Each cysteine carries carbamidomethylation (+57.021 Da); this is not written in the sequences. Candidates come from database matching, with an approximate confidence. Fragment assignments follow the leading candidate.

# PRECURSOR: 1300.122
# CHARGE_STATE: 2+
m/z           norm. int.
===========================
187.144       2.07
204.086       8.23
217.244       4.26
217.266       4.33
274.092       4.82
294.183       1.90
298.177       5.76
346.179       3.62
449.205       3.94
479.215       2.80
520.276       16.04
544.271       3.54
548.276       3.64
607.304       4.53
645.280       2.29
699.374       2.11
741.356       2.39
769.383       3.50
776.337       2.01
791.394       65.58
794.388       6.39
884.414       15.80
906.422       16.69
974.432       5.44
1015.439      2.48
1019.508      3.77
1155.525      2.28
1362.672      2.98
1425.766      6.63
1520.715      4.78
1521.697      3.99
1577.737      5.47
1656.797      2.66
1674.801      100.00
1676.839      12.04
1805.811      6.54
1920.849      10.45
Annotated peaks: 294.183: y2 +FK, 520.276: y4 +PE, 607.304: y5 +S, 791.394: y7 +PS, 906.422: y8 +D, 1019.508: y9 +I, 1362.672: y12 +SQQ, 1520.715: y14 +GT, 1577.737: y15 +G, 1674.801: y16 +P, 1805.811: y17 +M, 1920.849: y18 +D, 794.388: b7, 1656.797: y16-H2O, 298.177: b3-H2O, 187.144: a2, 479.215: internal YTVD
Assignment: ITTYTVDMPGGTSQQIDPSSPEFK (0.90)
Elemental formula: C113H175N27O41S | Theoretical neutral mass: 2598.2159 Da | Explained intensity: 73% | Source protein: AHNAK nucleoprotein (ahnak, F1QZ50) | Residues: 173-196 | Taxon: Danio rerio | Precursor neutral mass: 2598.229 Da

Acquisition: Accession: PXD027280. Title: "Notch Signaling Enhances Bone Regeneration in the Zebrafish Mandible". The sample derives from Danio rerio. Recorded for this sample: material: regenerating mandible tissue. Proteins were cut into peptides with trypsin. The measurements were made on Q Exactive HF. Processing: isotope clusters collapsed and converted to charge 1; other peaks left as measured.